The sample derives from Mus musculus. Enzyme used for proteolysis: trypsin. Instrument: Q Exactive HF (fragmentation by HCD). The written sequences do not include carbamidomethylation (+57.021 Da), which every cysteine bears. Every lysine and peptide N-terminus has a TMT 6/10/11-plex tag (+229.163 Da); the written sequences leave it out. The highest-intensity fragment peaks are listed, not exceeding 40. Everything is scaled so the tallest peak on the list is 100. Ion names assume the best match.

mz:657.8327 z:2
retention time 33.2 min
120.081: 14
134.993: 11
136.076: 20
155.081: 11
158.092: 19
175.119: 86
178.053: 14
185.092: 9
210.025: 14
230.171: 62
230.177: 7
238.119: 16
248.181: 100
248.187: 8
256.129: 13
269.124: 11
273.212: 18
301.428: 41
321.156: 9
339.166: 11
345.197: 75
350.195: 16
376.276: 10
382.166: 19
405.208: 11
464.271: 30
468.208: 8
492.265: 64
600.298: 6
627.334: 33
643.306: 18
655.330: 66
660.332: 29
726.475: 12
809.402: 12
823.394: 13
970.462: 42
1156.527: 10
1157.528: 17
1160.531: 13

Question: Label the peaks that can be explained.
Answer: y1 +R = 175.12; y3 +TE = 405.21; y6 +PGT = 660.33; y7 +Y = 823.39; y8 +F = 970.46; b1 +D = 345.20; b2 +F = 492.27; b3 +Y = 655.33; b5 +PG = 809.40; y1-NH3 = 158.09; y6-NH3 = 643.31; a2 = 464.27; a3 = 627.33; PG internal = 155.08; PGT-H2O internal = 238.12; PGT internal = 256.13; immonium F = 120.08; immonium Y = 136.08; cleaved tag = 230.17

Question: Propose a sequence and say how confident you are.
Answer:
1. DFYPGTTER (prob. 99%)

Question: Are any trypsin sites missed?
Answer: No missed cleavages.